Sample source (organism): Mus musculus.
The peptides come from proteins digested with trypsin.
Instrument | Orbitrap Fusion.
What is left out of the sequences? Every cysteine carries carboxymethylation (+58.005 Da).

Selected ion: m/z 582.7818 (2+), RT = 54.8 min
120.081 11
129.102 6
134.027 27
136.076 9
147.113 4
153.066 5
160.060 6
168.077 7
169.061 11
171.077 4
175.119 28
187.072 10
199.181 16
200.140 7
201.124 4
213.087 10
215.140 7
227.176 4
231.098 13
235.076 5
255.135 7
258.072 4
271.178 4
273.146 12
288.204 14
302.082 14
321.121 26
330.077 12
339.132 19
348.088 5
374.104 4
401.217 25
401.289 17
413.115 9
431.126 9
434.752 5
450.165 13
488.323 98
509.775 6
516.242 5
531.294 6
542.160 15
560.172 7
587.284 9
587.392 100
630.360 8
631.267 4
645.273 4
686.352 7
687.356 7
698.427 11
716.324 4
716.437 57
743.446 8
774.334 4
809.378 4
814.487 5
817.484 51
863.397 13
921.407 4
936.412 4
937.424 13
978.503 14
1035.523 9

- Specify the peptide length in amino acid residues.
  Residues: 10.

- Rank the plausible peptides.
  EGCTEVSLLR [99%]

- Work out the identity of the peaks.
  169.061  b2-H2O
175.119  y1
187.072  b2
199.181  internal LL-CO
201.124  internal SL
213.087  internal TE-H2O
227.176  internal LL
231.098  internal TE
271.178  y2-NH3
288.204  y2
330.077  b3-H2O
348.088  b3
401.289  y3
431.126  b4-H2O
488.323  y4
560.172  b5-H2O
587.392  y5
698.427  y6-H2O
716.437  y6
817.484  y7
978.503  y8
1035.523  y9

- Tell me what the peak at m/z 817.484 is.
  That peak, m/z 817.484, is y7: the last 7 residues (TEVSLLR), charge 1+.

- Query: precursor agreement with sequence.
  The m/z calculates to 582.7819, so the error is -0.2 ppm.

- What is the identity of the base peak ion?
  The ion y5 gives the peak at m/z 587.392; it corresponds to the last 5 residues (VSLLR), charge 1+.

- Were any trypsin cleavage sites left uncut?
  No.